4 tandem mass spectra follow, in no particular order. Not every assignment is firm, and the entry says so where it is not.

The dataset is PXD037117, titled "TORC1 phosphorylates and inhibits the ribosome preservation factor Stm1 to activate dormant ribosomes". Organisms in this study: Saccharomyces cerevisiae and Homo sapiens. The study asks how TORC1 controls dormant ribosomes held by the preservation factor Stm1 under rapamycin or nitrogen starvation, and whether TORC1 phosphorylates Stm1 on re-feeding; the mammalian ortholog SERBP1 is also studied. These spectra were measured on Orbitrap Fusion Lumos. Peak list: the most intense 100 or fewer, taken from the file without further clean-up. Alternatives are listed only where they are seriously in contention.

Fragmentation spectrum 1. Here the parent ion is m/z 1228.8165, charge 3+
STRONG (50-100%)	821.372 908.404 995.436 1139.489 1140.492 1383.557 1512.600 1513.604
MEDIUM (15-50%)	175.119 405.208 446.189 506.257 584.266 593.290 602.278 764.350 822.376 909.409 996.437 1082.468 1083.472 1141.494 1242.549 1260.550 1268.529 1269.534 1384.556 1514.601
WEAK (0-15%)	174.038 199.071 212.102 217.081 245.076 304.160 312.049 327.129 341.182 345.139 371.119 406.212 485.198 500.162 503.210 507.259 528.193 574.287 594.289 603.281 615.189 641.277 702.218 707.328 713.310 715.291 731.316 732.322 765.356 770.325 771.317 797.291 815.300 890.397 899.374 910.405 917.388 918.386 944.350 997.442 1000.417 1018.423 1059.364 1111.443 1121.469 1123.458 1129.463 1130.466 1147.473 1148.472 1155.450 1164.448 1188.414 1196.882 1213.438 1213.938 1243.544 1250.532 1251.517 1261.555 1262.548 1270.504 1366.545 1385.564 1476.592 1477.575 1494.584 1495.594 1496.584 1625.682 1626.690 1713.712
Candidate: DTQTGVEGETEIGS(ph)DEEDSIEDEGSSSGGNSTTER (moderate) or DTQTGVEGETEIGSDEEDS(ph)IEDEGSSSGGNSTTER (very weak)
The fragments leave the site open.
Labelled peaks, taking the likeliest candidate: y1 = 175.119 | y2 = 304.160 | y3 = 405.208 | y4 = 506.257 | y5 = 593.290 | y6 = 707.328 | y7 = 764.350 | y8 = 821.372 | y9 = 908.404 | y10 = 995.436 | y11 = 1082.468 | y12 = 1139.489 | y13 = 1268.529 | y14 = 1383.557 | y15 = 1512.600 | y16 = 1625.682 | b2 = 217.081 | b3 = 345.139 | b4 = 446.189 | b5 = 503.210 | b6 = 602.278 | b7 = 731.316 | b9 = 917.388 | b10 = 1018.423 | b11 = 1147.473 | b12 = 1260.550 | y9-H2O = 890.397 | y12-H2O = 1121.469 | y13-H2O = 1250.532 | y15-H2O = 1494.584 | b2-H2O = 199.071 | b3-H2O = 327.129 | b5-H2O = 485.198 | b6-H2O = 584.266 | b7-H2O = 713.310 | b8-H2O = 770.325 | b8-NH3 = 771.317 | b9-H2O = 899.374 | b10-H2O = 1000.417 | b11-H2O = 1129.463 | b12-H2O = 1242.549 | a6 = 574.287 | internal DE = 245.076 | y3 isotope = 406.212 | y4 isotope = 507.259 | y5 isotope = 594.289 | b6 isotope = 603.281 | b7 isotope = 732.322 | y7 isotope = 765.356 | y8 isotope = 822.376 | y9 isotope = 909.409 | y9 2nd isotope = 910.405 | b9 isotope = 918.386 | y10 isotope = 996.437 | y10 2nd isotope = 997.442 | y11 isotope = 1083.472 | b11-H2O isotope = 1130.466 | y12 isotope = 1140.492 | y12 2nd isotope = 1141.494 | b11 isotope = 1148.472 | b12-H2O isotope = 1243.544 | y13-H2O isotope = 1251.517 | b12 isotope = 1261.555 | b12 2nd isotope = 1262.548 | y13 isotope = 1269.534 | y14 isotope = 1384.556 | y14 2nd isotope = 1385.564 | y15-H2O isotope = 1495.594 | y15-H2O 2nd isotope = 1496.584 | y15 isotope = 1513.604 | y15 2nd isotope = 1514.601 | y16 isotope = 1626.690

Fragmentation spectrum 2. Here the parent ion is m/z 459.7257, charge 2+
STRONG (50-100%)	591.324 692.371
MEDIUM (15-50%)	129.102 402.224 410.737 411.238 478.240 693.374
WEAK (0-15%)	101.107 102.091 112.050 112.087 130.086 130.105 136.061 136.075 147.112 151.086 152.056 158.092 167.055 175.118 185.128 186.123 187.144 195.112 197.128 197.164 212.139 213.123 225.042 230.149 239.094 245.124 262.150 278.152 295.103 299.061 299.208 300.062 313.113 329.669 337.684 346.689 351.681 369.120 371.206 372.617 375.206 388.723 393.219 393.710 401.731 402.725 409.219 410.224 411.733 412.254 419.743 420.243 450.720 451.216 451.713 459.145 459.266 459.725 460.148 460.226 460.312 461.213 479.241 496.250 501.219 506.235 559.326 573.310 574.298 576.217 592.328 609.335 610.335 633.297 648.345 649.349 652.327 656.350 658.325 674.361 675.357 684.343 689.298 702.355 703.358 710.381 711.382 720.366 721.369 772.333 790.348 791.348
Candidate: KTLS(ph)FSR (very strong)
Backbone bonds with an ion: 6 of 6 | Order not fixed by the main ion series: none
Labelled peaks: y1 = 175.118 | y2 = 262.150 | y3 = 409.219 | y4 = 576.217 | y5 = 689.298 | y6 = 790.348 | b2 = 230.149 | y1-NH3 = 158.092 | y2-NH3 = 245.124 | y4-H3PO4 = 478.240 | y5-H3PO4 = 591.324 | y6-H3PO4 = 692.371 | y6-H2O = 772.333 | y6-H3PO4++ = 346.689 | b2-H2O = 212.139 | b2-NH3 = 213.123 | b4-H3PO4 = 412.254 | b5-H3PO4 = 559.326 | a1 = 101.107 | prec-H3PO4++ = 410.737 | prec-H2O++ = 450.720 | prec++ = 459.725 | R-NH3 immonium = 112.087 | y3 isotope = 410.224 | prec-H3PO4++ isotope = 411.238 | prec-H3PO4++ 2nd isotope = 411.733 | prec-H2O++ isotope = 451.216 | prec-H2O++ 2nd isotope = 451.713 | prec++ isotope = 460.226 | y4-H3PO4 isotope = 479.241 | y5-H3PO4 isotope = 592.328 | y6-H3PO4 isotope = 693.374 | y6 isotope = 791.348

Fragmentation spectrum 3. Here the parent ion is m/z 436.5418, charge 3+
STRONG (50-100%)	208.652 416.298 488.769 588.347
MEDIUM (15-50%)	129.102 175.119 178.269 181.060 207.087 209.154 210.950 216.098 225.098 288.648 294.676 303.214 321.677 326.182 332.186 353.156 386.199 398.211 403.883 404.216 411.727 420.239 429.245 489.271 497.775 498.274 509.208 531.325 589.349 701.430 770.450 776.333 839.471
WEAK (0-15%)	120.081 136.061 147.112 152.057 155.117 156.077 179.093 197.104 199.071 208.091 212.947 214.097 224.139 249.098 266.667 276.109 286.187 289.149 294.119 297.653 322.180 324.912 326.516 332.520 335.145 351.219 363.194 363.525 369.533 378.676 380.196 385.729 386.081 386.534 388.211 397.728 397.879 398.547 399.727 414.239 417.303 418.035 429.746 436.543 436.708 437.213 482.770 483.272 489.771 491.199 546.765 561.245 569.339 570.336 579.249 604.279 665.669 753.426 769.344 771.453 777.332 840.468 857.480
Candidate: SQHSS(ph)IGDLKR (strong)
Backbone bonds with an ion: 8 of 10 | Order not fixed by the main ion series: S1-Q2, S4-S5
Labelled peaks: y1 = 175.119 | y2 = 303.214 | y3 = 416.298 | y3++ = 208.652 | y4 = 531.325 | y5 = 588.347 | y5++ = 294.676 | y6 = 701.430 | y6++ = 351.219 | y9++ = 546.765 | b2 = 216.098 | b3 = 353.156 | y2-NH3 = 286.187 | y5-H2O = 570.336 | y7-H3PO4 = 770.450 | y7-H3PO4++ = 385.729 | y8-H3PO4 = 857.480 | y8-H3PO4++ = 429.245 | y9-H3PO4++ = 497.775 | b2-NH3 = 199.071 | b3-H2O = 335.145 | b5-H3PO4 = 509.208 | prec-H3PO4+++ = 403.883 | prec+++ = 436.543 | internal HS-CO = 197.104 | internal HS-H2O = 207.087 | internal HS = 225.098 | internal GDLK = 414.239 | internal HS-H2O isotope = 208.091 | y3++ isotope = 209.154 | prec-H3PO4+++ isotope = 404.216 | y3 isotope = 417.303 | y8-H3PO4++ isotope = 429.746 | y9-H3PO4++ isotope = 498.274 | y5 isotope = 589.349 | y7-H3PO4 isotope = 771.453

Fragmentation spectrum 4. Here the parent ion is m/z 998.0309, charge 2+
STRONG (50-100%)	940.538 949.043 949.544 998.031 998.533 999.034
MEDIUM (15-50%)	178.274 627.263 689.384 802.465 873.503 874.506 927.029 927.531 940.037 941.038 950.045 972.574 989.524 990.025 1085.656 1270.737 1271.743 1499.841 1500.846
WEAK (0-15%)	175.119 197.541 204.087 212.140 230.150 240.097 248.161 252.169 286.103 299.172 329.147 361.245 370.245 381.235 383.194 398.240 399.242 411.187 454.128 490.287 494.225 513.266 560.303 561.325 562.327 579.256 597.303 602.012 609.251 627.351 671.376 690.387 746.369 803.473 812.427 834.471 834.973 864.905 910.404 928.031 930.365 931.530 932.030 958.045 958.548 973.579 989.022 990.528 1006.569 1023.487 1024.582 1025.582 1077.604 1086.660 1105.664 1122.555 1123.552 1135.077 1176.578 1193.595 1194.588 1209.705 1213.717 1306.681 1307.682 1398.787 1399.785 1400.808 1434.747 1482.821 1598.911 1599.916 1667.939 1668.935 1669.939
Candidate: KTS(ph)VTQGQLVAIQAELTK (strong) or KT(ph)SVTQGQLVAIQAELTK (very weak)
The fragments leave the site open.
Backbone bonds with an ion: 15 of 17 | Order not fixed by the main ion series: K1-T2, T17-K18
Labelled peaks, taking the likeliest candidate: y2 = 248.161 | y3 = 361.245 | y4 = 490.287 | y5 = 561.325 | y6 = 689.384 | y7 = 802.465 | y8 = 873.503 | y9 = 972.574 | y10 = 1085.656 | y11 = 1213.717 | y12 = 1270.737 | y13 = 1398.787 | y14 = 1499.841 | y15 = 1598.911 | b2 = 230.150 | b8 = 910.404 | b9 = 1023.487 | b10 = 1122.555 | b11 = 1193.595 | b11++ = 597.303 | b12 = 1306.681 | b13 = 1434.747 | y6-H2O = 671.376 | y14-NH3 = 1482.821 | y16-H3PO4 = 1667.939 | y16-H3PO4++ = 834.471 | b2-H2O = 212.140 | b3-H3PO4 = 299.172 | b4-H3PO4 = 398.240 | b5-H2O = 579.256 | b6-H3PO4 = 627.351 | b8-H3PO4 = 812.427 | b10-H3PO4 = 1024.582 | prec-H3PO4++ = 949.043 | prec-H2O++ = 989.022 | prec-NH3++ = 989.524 | prec++ = 998.031 | internal QAE = 329.147 | b4-H3PO4 isotope = 399.242 | y5 isotope = 562.327 | y6 isotope = 690.387 | y7 isotope = 803.473 | y16-H3PO4++ isotope = 834.973 | y8 isotope = 874.506 | prec-H3PO4++ isotope = 949.544 | prec-H3PO4++ 2nd isotope = 950.045 | y9 isotope = 973.579 | prec-NH3++ isotope = 990.025 | prec-NH3++ 2nd isotope = 990.528 | prec++ isotope = 998.533 | prec++ 2nd isotope = 999.034 | b10-H3PO4 isotope = 1025.582 | y10 isotope = 1086.660 | b10 isotope = 1123.552 | b11 isotope = 1194.588 | y12 isotope = 1271.743 | b12 isotope = 1307.682 | y13 isotope = 1399.785 | y13 2nd isotope = 1400.808 | y14 isotope = 1500.846 | y15 isotope = 1599.916 | y16-H3PO4 isotope = 1668.935 | y16-H3PO4 2nd isotope = 1669.939